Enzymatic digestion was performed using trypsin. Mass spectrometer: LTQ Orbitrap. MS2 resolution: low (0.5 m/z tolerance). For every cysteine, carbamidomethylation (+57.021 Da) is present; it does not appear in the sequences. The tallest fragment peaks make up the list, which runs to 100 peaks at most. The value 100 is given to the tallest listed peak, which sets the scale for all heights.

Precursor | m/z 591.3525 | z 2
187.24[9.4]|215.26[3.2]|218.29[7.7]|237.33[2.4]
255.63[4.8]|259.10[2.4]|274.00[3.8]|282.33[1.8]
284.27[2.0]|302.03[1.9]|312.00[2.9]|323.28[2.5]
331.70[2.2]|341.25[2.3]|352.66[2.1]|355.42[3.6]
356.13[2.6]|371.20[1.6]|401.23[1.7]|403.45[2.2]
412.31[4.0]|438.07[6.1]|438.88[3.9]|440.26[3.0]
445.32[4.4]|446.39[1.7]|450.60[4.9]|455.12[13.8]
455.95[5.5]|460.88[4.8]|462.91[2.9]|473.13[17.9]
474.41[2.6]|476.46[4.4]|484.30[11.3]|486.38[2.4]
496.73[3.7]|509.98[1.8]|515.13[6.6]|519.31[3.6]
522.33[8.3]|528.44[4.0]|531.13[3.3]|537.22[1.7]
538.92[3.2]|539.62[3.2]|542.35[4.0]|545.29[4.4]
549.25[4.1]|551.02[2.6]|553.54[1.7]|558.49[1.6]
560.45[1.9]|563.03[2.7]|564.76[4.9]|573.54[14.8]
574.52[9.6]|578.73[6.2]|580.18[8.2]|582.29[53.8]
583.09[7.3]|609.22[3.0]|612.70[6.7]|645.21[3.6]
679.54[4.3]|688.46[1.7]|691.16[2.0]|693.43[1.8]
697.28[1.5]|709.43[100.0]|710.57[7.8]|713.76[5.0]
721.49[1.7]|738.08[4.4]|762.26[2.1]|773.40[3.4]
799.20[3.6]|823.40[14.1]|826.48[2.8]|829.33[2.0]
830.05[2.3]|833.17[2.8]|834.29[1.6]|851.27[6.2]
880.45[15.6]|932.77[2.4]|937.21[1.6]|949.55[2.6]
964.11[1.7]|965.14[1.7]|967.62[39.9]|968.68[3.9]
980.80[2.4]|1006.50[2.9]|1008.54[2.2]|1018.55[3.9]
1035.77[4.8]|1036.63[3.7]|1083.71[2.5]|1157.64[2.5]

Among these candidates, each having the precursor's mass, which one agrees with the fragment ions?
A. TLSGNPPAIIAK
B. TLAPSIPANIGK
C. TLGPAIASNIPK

The answer is A, TLSGNPPAIIAK. The matched b and y ions number 18 for A, 6 for B and 8 for C.

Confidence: 99%
Peak assignments: 709.43 (y7) | 823.40 (y8) | 880.45 (y9) | 967.62 (y10) | 484.30 (y10^2+) | 473.13 (b5) | 851.27 (b9) | 949.55 (y10-H2O) | 341.25 (b4-H2O) | 455.12 (b5-H2O) | 1018.55 (b11-NH3) | 187.24 (a2) | 582.29 (parent-H2O^2+) | 455.95 (b5-H2O isotope) | 710.57 (y7 isotope) | 968.68 (y10 isotope)